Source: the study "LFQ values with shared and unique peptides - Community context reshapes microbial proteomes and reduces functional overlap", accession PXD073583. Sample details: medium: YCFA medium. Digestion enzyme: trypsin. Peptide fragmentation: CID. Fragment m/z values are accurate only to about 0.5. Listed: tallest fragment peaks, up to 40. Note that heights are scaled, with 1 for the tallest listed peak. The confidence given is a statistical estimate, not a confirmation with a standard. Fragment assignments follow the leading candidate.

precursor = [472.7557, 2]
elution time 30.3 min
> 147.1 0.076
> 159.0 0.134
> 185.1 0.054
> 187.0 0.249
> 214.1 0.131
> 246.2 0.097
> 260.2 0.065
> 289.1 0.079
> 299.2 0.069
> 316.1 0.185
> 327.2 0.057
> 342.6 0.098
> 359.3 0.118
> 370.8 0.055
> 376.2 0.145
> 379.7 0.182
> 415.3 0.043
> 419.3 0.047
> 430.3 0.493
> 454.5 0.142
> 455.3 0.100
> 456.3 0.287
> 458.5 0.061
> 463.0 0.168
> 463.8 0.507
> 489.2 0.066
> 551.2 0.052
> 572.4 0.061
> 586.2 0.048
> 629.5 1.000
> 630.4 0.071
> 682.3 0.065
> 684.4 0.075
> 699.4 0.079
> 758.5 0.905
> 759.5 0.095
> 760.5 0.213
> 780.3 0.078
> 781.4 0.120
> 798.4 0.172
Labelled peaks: 147.1 -> y1 +K, 246.2 -> y2 +V, 359.3 -> y3 +L, 458.5 -> y4 +V, 572.4 -> y5 +N, 629.5 -> y6 +G, 758.5 -> y7 +E, 379.7 -> y7²⁺, 415.3 -> y8²⁺ +A, 187.0 -> b2 +DA, 316.1 -> b3 +E, 586.2 -> b6 +GNV, 699.4 -> b7 +L, 798.4 -> b8 +V, 682.3 -> b7-NH3, 780.3 -> b8-H2O, 781.4 -> b8-NH3, 159.0 -> a2, 463.8 -> precursor-H2O²⁺, 630.4 -> y6 iso1, 759.5 -> y7 iso1
Sequences that fit:
1. DAEGNVLVK [99%]
Mods: none; Matched intensity: 64%; Bonds covered: 8 of 8; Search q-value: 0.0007; Organism: Butyrivibrio fibrisolvens; Measured neutral mass: 943.497 Da